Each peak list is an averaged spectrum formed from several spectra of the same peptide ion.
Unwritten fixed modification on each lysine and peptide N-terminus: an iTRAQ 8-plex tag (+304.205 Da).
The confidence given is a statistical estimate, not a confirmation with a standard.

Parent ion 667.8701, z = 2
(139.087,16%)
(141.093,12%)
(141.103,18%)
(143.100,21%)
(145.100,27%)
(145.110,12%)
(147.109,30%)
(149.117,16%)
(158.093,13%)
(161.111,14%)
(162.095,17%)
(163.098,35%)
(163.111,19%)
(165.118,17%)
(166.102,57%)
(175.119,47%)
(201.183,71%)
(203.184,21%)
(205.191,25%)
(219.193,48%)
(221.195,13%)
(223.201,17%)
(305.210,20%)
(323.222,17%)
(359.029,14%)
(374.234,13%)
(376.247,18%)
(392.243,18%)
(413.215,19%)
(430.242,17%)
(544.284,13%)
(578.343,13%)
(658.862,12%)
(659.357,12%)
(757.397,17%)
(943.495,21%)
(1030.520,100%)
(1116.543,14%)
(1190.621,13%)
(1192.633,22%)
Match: SSVVNNPTGR [0.99]
Modified residues: only the fixed ones
Molecular formula: C48[13C]7H95N18[15N]O19
Monoisotopic mass: 1333.7257 Da
Matched intensity: 24%
Cleavages seen: 5 of 9
Protein: Stationary-phase-induced ribosome-associated protein (sra, P68191)
Position in protein: 30-39
Stretches of unproven order: S2-V3, V4-N5, P7-G9
Peak annotations:
175.12: y1
430.24: y4
544.28: y5
757.40: y7
943.50: y9
392.24: b1
578.34: b3
158.09: y1-17
413.22: y4-17
658.86: precursor-18^2
659.36: precursor-17^2
305.21: tag ion

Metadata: The sample was taken from Escherichia coli. Fragmented using HCD.